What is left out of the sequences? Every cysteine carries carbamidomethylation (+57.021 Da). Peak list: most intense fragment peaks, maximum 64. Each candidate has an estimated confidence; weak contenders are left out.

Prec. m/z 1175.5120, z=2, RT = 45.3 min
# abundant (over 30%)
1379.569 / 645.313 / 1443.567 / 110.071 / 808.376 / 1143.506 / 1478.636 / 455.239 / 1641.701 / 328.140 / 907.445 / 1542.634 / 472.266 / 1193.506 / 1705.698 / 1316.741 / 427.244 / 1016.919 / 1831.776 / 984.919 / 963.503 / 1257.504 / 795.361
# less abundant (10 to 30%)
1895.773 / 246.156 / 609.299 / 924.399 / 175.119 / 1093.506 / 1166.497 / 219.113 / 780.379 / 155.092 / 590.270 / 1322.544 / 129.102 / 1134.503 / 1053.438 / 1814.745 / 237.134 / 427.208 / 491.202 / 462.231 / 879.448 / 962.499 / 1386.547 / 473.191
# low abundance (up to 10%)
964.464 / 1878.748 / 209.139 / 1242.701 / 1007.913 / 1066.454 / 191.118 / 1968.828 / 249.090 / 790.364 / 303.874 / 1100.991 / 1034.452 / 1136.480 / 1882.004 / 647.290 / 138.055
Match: AFVHW(kyn)YVGEGM(ox)EEGEFSEAR
ID confidence: high, 90%
Elemental formula: C104H144N26O35S; Monoisotopic mass: 2349.0008 Da; Bonds covered: 15 of 19; Stretches of unproven order: A1-F2, G10-M11, G14-E15, S17-E18
Fragment ions: y(13)-CH4SO 1379.569 | b(5) 645.313 | y(13) 1443.567 | H immonium 110.071 | b(6) 808.376 | parent-CH4SO²⁺ 1143.506 | y(14)-CH4SO 1478.636 | b(4) 455.239 | y(15)-CH4SO 1641.701 | internal HW(kyn) 328.140 | b(7) 907.445 | y(14) 1542.634 | y(11)-CH4SO 1193.506 | y(15) 1705.698 | a(4) 427.244 | y(17)²⁺ 1016.919 | y(16)-CH4SO 1831.776 | y(17)-CH4SO²⁺ 984.919 | y(11) 1257.504 | y(7) 795.361 | y(16) 1895.773 | y(2) 246.156 | y(5) 609.299 | y(8) 924.399 | y(1) 175.119 | b(9) 1093.506 | parent-H2O²⁺ 1166.497 | b(2) 219.113 | a(6) 780.379 | internal VHW(kyn)Y 590.270 | y(12)-CH4SO 1322.544 | y(9) 1053.438 | internal VH 237.134 | internal VHW(kyn) 427.208 | internal HW(kyn)Y 491.202 | y(4) 462.231 | a(7) 879.448 | y(12) 1386.547 | b(8) 964.464 | y(16)-NH3 1878.748 | internal VH-CO 209.139 | y(17)-H2O²⁺ 1007.913 | y(18)²⁺ 1066.454 | a(2) 191.118 | y(17)-CH4SO 1968.828 | b(6)-H2O 790.364 | y(18)-CH4SO²⁺ 1034.452 | y(10)-CH4SO 1136.480

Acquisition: The sample under study is from Homo sapiens. Conditions of this sample: material: right atrium biopsy; clinical group: mitral valve regurgitation; fraction: 11. Proteolytic enzyme: trypsin. Peptides were fragmented with HCD and the spectra were recorded on Q Exactive.